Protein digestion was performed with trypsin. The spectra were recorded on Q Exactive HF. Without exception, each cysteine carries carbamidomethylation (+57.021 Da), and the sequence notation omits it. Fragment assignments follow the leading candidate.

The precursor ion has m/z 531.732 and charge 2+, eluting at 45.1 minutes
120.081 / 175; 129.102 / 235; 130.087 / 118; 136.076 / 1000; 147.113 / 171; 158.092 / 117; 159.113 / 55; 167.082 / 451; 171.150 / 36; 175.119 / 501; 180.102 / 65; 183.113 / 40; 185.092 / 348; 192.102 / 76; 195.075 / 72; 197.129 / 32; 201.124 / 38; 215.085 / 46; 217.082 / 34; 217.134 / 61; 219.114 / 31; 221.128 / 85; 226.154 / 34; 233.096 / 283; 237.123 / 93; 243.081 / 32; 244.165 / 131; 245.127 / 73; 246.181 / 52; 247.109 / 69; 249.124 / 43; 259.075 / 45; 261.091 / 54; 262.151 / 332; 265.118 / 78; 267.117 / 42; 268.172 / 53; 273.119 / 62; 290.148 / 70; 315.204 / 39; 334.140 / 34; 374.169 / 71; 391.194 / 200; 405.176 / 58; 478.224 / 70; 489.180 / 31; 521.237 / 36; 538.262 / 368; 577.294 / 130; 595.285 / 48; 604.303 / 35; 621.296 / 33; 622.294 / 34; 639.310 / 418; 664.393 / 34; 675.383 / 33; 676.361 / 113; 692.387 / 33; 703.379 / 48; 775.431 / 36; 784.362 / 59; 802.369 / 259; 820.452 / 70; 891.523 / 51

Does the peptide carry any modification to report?
No, there is none to report.

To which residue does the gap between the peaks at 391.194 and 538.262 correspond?
The gap amounts to 147.068; the matching residue is phenylalanine (F) at residue mass 147.068.

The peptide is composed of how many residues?
Number of residues: 8.

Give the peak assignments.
{"175.119": "y_1", "290.148": "y_2", "391.194": "y_3", "538.262": "y_4", "639.310": "y_5", "802.369": "y_6", "261.091": "b_2", "158.092": "y_1-NH3", "273.119": "y_2-NH3", "374.169": "y_3-NH3", "521.237": "y_4-NH3", "621.296": "y_5-H2O", "784.362": "y_6-H2O", "243.081": "b_2-H2O", "233.096": "a_2", "217.082": "int(TD)", "221.128": "int(TF-CO)", "237.123": "int(YT-CO)", "247.109": "int(YT-H2O)", "249.124": "int(TF)", "265.118": "int(YT)", "120.081": "immonium F", "136.076": "immonium Y"}

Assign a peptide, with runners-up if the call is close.
EMYTFTDR
Est. probability: 99%
Other contenders: n/a
Further peaks fit a co-eluting peptide: KRPFYQVVVTDSR (3+, m/z 532.30): y_2 262.151, y_4 478.224, y_5 577.294, y_6 676.361, b_5 692.387, y_7 775.431, b_6 820.452